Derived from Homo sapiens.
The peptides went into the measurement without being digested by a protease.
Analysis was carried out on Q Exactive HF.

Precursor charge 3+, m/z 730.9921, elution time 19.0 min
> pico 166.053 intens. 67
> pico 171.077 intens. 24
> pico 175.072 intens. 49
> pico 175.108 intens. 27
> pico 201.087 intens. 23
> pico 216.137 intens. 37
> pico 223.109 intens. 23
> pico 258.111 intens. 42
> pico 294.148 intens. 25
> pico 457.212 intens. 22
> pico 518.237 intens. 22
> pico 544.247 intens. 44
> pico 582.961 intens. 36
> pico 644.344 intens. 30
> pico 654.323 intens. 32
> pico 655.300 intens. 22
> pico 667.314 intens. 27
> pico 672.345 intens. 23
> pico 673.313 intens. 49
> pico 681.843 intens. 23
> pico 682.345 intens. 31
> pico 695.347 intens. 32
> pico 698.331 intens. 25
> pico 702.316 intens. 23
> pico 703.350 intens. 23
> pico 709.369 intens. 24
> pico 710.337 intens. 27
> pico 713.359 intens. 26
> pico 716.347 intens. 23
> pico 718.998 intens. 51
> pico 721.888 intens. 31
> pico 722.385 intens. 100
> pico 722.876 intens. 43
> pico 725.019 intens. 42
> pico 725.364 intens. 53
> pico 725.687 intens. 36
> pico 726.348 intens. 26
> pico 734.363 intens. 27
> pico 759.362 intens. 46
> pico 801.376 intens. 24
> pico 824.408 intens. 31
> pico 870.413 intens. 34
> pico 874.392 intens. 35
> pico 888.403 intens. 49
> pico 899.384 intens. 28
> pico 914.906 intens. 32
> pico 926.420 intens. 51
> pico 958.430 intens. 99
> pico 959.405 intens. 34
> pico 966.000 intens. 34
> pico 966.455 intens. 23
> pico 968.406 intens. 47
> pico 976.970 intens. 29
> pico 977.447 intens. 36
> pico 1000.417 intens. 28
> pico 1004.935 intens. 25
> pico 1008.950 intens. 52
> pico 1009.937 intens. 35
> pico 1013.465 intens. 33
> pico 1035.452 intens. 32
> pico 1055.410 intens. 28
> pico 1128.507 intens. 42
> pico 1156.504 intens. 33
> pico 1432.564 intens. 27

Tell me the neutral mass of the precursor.
2189.954 Da, from (m/z − 1.00728) × 3.

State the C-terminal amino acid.
M = methionine.

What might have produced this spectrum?
SSTSYNRGDSTFESKSYKM[Oxidation]
Assignment confidence: confident, 99%

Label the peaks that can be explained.
166.053 y1, 175.072 b2, 258.111 b3-H2O, 294.148 y2, 457.212 y3, 518.237 y8++, 544.247 y4, 654.323 y5-H2O, 655.300 y5-NH3, 672.345 y5, 759.362 y6, 870.413 y7-H2O, 888.403 y7, 914.906 y15++, 958.430 y16++, 968.406 b9, 1004.935 b18-NH3++, 1008.950 y17++, 1013.465 b18++, 1156.504 b11

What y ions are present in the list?
y1, y2, y3, y4, y5, y6, y7, y8, y15, y16 and y17.

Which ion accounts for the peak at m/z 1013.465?
m/z 1013.465 = b18++; the first 18 residues (SSTSYNRGDSTFESKSYK), charge 2+.

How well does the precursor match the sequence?
Since the calculated m/z is 730.9918, the error works out to +0.4 ppm.